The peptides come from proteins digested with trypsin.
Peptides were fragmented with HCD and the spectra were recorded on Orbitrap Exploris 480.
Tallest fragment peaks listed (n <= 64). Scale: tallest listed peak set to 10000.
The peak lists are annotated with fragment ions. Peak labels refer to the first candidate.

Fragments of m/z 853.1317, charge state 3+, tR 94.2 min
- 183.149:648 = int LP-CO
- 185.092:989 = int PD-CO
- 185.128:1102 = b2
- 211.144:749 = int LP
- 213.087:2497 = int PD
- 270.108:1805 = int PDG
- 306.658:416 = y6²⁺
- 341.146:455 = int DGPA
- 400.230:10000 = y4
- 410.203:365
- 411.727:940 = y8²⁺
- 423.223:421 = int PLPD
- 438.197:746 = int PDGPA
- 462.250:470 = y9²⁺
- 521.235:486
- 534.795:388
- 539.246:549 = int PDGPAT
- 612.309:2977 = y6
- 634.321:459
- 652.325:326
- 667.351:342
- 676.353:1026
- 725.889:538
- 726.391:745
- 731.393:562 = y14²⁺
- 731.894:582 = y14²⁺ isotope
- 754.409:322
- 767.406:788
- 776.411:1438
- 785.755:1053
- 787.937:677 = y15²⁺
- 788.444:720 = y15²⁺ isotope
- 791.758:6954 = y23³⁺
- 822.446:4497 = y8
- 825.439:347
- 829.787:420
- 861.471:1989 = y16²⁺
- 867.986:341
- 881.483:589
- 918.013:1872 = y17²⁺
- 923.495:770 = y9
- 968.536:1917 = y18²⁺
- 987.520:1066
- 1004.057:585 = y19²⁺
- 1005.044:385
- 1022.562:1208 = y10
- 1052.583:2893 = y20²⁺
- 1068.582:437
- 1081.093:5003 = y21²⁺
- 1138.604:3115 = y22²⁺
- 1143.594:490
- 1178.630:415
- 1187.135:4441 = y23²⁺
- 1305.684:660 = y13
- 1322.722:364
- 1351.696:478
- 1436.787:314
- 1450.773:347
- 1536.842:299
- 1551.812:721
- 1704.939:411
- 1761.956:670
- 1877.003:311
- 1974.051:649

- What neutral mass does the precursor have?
  2556.373 Da. Working: subtract the proton mass 1.00728 from the m/z, then multiply by 3.

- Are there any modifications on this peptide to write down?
  The answer is no.

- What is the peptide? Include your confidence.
  ALPDGPATLFLRPADVTPLPDPAGR
Match confidence: near certain, 99%